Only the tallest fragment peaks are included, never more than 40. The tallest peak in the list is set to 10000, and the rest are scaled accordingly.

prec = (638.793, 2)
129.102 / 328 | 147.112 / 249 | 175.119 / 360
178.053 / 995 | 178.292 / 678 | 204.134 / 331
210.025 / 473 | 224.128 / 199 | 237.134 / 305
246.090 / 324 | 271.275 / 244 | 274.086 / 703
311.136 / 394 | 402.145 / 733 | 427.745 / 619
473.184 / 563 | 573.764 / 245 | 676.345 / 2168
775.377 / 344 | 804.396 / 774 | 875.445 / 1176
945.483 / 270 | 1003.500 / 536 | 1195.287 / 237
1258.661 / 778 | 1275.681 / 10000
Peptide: [Delta:H(2)C(2)]-SC[Carbamidomethyl]QAQPTTMAR (85%); something unlisted (15%)
Calculated monoisotopic mass: 1275.5700 Da
Matched intensity: 27%
Cleavages seen: 5 of 10
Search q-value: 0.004
Species: Bos taurus
Precursor neutral mass: 1275.571 Da
Marked peaks: 175.119 = y1 +R | 676.345 = y6 | 875.445 = y8 +AQ | 1003.500 = y9 +Q | 274.086 = b2 +[Delta:H(2)C(2)]-SC[Carbamidomethyl] | 402.145 = b3 +Q | 473.184 = b4 +A | 246.090 = a2

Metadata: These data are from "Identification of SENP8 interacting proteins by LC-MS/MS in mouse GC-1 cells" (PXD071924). Sample origin: Mus musculus. The study asks which proteins interact with the deneddylase SENP8 in the mouse spermatogonial cell line GC-1. Flag-tagged SENP8 was overexpressed and pulled down with anti-Flag beads, and the pull-down was compared with a negative control pull-down by label-free LC-MS/MS. Sample details: strain: GC-1 spermatogonial cell line; material: cell lysate; genotype: Flag-SENP8 overexpression; extract: anti-Flag immunoprecipitation, in-gel digest. Digestion: trypsin. Instrument | Orbitrap Fusion Lumos. Processing: isotope clusters collapsed and converted to charge 1; other peaks left as measured.